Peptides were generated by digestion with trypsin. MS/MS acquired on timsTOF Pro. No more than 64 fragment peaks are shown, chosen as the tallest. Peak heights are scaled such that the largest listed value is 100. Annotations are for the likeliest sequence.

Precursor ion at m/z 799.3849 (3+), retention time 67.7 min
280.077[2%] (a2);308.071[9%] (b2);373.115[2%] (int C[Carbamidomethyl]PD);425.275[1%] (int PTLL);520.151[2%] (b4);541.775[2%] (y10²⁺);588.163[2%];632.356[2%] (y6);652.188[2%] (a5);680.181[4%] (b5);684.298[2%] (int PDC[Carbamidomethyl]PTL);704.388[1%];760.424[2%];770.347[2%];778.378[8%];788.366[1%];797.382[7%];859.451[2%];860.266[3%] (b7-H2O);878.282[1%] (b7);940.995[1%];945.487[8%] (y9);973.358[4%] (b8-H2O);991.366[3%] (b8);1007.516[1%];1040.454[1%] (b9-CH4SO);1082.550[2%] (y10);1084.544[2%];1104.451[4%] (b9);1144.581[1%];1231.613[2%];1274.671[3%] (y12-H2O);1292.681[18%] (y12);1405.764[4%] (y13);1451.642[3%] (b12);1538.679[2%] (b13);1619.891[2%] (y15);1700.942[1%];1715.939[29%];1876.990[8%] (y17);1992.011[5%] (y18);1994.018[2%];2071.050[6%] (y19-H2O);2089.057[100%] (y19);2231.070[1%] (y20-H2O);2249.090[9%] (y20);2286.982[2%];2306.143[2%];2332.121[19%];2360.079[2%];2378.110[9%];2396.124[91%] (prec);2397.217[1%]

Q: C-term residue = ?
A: That is lysine (K).

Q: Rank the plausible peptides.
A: M[Oxidation]C[Carbamidomethyl]PDC[Carbamidomethyl]PTLLPLHSPEGLESVK (prob. 99%)

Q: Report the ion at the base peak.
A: m/z 2089.057 is labelled y19, which refers to the last 19 residues (PDCPTLLPLHSPEGLESVK), charge 1+.

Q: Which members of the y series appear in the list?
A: y6, y9, y10, y12, y13, y15, y17, y18, y19 and y20.

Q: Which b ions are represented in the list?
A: b2, b4, b5, b7, b8, b9, b12 and b13.